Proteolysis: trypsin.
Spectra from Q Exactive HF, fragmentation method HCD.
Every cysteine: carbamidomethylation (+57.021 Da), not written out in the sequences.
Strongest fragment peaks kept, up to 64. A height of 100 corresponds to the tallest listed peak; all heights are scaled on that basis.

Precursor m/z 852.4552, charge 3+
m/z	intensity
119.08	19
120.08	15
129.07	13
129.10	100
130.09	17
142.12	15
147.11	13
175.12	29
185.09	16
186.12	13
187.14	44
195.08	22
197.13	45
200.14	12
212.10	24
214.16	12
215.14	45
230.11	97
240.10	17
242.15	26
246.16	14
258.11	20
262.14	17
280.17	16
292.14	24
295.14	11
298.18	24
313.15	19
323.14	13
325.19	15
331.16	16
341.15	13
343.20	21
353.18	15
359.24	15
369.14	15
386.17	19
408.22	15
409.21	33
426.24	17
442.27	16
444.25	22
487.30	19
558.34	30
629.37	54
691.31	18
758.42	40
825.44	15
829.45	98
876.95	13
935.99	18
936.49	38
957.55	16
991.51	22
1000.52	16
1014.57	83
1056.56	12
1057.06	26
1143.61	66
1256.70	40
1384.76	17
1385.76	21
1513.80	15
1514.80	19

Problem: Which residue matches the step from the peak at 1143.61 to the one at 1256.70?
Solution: Observed difference: 113.09. Matching residue: leucine or isoleucine (L/I). Residue mass: 113.08.

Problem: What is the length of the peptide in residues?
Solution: It contains 23 residues.

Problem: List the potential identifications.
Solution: LTTQLQTQQEQLEGKAEAAQLAR
Chance of being right: 99%

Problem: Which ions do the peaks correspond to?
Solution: y1 175.12 | internal GK 186.12 | a2 187.14 | b2-H2O 197.13 | internal KA 200.14 | internal TQ-H2O 212.10 | internal QL-CO 214.16 | b2 215.14 | internal TQ 230.11 | internal QE-H2O 240.10 | internal QL 242.15 | y2 246.16 | internal QE 258.11 | b3-H2O 298.18 | internal TTQ-H2O 313.15 | internal TQL-H2O 325.19 | internal TTQ 331.16 | internal TQL 343.20 | y3 359.24 | internal QQE 386.17 | b4-H2O 426.24 | b4 444.25 | y4 487.30 | y5 558.34 | y6 629.37 | y7 758.42 | y8 829.45 | y16-NH3 2+ 876.95 | y17 2+ 935.99 | y17 2+ 13C 936.49 | y9 957.55 | y18-NH3 2+ 991.51 | y10 1014.57 | y19 2+ 1056.56 | y19 2+ 13C 1057.06 | y11 1143.61 | y12 1256.70 | y13 1384.76 | y13 13C 1385.76 | y14 1513.80 | y14 13C 1514.80

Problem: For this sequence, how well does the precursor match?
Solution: Using the theoretical m/z of 852.4523, one obtains an error of +3.4 ppm.

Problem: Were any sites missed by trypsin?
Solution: The chain stayed uncut after K15, which makes 1.

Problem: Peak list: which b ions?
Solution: b2 and b4.

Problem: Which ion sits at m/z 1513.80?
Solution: Peak m/z 1513.80 -> y14: the last 14 residues (EQLEGKAEAAQLAR), charge 1+.